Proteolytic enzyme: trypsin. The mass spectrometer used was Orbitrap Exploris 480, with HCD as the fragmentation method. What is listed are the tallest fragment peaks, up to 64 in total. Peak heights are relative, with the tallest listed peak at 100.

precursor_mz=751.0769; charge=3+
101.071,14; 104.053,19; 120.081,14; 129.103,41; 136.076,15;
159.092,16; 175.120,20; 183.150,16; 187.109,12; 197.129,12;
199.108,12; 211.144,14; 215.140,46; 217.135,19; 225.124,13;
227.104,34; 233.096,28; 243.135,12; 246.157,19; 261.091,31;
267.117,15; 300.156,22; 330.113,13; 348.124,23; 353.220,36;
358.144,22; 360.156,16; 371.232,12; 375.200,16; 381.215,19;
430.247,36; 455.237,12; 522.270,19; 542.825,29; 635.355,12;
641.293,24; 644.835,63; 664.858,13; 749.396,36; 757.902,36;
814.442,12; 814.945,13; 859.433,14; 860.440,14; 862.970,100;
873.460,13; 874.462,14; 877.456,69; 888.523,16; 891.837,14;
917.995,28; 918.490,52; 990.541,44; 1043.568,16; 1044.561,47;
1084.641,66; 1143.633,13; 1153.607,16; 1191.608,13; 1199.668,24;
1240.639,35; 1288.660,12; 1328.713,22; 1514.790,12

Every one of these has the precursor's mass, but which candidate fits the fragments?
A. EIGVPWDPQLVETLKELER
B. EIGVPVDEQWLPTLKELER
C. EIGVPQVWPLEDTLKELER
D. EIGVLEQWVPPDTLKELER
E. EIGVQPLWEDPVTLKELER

Answer: E

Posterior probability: 99%
Fragment ions: y14 2+ at 862.970 | y9 at 1084.641 | y15-NH3 2+ at 918.490 | a2 at 215.140 | y12 2+ at 757.902 | internal LKE-H2O at 353.220 | y9 2+ at 542.825 | b16 2+ at 917.995 | y10 at 1199.668 | internal PLWED at 641.293 | y11 at 1328.713 | b3 at 300.156 | y1 at 175.120 | b4-H2O at 381.215 | immonium W at 159.092 | y7 at 888.523 | immonium Q at 101.071 | y13 2+ isotope at 814.945 | y11 2+ at 664.858 | b2-H2O at 225.124 | y12 at 1514.790 | b2 at 243.135 | y13 2+ at 814.442 | internal LKE at 371.232